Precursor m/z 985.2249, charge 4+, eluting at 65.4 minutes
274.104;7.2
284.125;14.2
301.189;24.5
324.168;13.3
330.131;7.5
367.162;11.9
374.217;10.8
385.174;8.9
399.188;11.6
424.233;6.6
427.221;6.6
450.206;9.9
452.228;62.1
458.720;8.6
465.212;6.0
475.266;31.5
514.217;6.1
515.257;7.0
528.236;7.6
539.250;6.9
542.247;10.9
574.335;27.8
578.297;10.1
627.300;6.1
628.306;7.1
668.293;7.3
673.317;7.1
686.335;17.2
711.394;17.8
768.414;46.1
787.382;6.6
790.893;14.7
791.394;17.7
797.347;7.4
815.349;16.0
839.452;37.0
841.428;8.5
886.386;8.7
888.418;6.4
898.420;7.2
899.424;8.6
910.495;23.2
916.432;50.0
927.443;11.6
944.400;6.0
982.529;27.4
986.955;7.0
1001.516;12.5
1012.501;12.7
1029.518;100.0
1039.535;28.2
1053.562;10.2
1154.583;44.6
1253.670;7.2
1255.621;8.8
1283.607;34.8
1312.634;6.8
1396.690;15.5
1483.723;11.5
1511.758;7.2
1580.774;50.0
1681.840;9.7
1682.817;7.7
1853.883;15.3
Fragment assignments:
374.217 → y3
475.266 → y4
574.335 → y5
711.394 → y6
768.414 → y7
839.452 → y8
910.495 → y9
1039.535 → y10
1283.607 → y12
1396.690 → y13
1483.723 → y14
1580.774 → y15
790.893 → y15²⁺
1681.840 → y16
1853.883 → y18
927.443 → y18²⁺
1012.501 → y20²⁺
787.382 → b8
916.432 → b9
458.720 → b9²⁺
1029.518 → b10
515.257 → b10²⁺
1255.621 → b12
628.306 → b12²⁺
1312.634 → b13
324.168 → b4-H2O
452.228 → b5-H2O
686.335 → b7-H2O
898.420 → b9-H2O
450.206 → b9-NH3²⁺
1001.516 → a10
274.104 → int(GDT)
284.125 → int(PEG)
330.131 → int(AEE)
385.174 → int(PEGT)
427.221 → int(PSLE)
542.247 → int(PSLED)
791.394 → y15²⁺ isotope
Peptide call: QAAAQPHT(-h2o)EIPEGTTAEEAGIGDTPSLEDEAAGHVTQAR, about even, 50%; QAAAQPHTE(-h2o)IPEGTTAEEAGIGDTPSLEDEAAGHVTQAR, less likely, 20%
The fragments leave the site open.
Neutral mass: 3936.870 Da

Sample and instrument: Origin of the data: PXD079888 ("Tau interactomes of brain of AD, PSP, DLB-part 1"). The specimen is from Homo sapiens. Sample details: material: postmortem brain; clinical group: progressive supranuclear palsy; treatment: pull-down with T18 anti-misfolded tau antibody. Proteolysis: trypsin. For these measurements the instrument was Q Exactive and fragmentation was done by HCD.